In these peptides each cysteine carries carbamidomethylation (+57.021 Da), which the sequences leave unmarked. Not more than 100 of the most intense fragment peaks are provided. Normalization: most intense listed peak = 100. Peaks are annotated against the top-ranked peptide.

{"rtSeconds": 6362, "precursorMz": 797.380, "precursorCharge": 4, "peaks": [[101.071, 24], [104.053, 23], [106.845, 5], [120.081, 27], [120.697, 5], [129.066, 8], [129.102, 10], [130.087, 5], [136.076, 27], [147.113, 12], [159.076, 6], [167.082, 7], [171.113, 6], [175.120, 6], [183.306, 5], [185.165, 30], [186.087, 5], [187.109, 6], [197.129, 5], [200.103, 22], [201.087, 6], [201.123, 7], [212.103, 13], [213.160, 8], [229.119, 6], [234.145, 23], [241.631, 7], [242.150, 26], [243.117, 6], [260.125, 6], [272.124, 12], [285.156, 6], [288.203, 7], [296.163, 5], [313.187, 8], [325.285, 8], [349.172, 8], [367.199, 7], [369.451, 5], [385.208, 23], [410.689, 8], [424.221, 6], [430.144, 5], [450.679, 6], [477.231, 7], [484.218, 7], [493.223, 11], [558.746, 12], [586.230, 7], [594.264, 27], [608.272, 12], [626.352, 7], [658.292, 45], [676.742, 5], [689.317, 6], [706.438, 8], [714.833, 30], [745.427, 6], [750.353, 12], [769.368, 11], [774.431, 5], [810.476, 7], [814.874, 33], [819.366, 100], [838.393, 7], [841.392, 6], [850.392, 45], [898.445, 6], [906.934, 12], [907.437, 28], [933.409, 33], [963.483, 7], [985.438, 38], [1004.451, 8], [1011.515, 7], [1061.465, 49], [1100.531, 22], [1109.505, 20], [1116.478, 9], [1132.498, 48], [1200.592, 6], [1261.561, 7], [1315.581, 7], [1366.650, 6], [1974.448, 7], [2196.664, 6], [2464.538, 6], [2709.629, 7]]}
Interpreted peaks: 101.071 is immonium Q; 104.053 is immonium M; 129.066 is internal AG; 129.102 is y(1)-H2O; 130.087 is y(1)-NH3; 147.113 is y(1); 159.076 is internal SA; 186.087 is internal AN; 200.103 is internal AQ; 201.087 is internal AE; 212.103 is internal NP; 234.145 is y(2); 242.150 is internal QI; 272.124 is internal AEA; 313.187 is internal AQI; 349.172 is y(3); 385.208 is internal IAEA; 477.231 is y(4); 484.218 is b(9)-H2O++; 493.223 is b(9)++; 558.746 is b(10)++; 586.230 is internal PNMQD; 594.264 is b(11)++; 608.272 is y(5); 658.292 is b(12)++; 714.833 is b(13)++; 750.353 is b(14)++; 769.368 is b(7); 814.874 is b(15)++; 819.366 is y(7); 838.393 is b(8)-H2O; 841.392 is b(16)-H2O++; 850.392 is b(16)++; 906.934 is b(17)++; 907.437 is b(17)++ iso1; 933.409 is y(8); 963.483 is b(18)++; 985.438 is b(9); 1004.451 is y(9); 1061.465 is y(10); 1116.478 is b(10); 1132.498 is y(11); 1315.581 is b(12)
Candidate peptides:
#1 KHSADVMSEMAQIAEALLQAGANPNMQDSK selected as M+1, 0.80
#2 KHSADVMSEMAQIAEALLQ(deam)AGANPNMQDSK, 0.05
Deamidation and a 13C precursor both add about 1 Da.
Protein match: Rabankyrin-5 (ANKFY1, Q9P2R3)
Protein positions: 337-366

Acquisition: The sample material stems from Homo sapiens. The sample: material: kidney tissue; method: LC-MS/MS, Q Exactive HF. Protein digestion was performed with trypsin. Acquired with HCD fragmentation.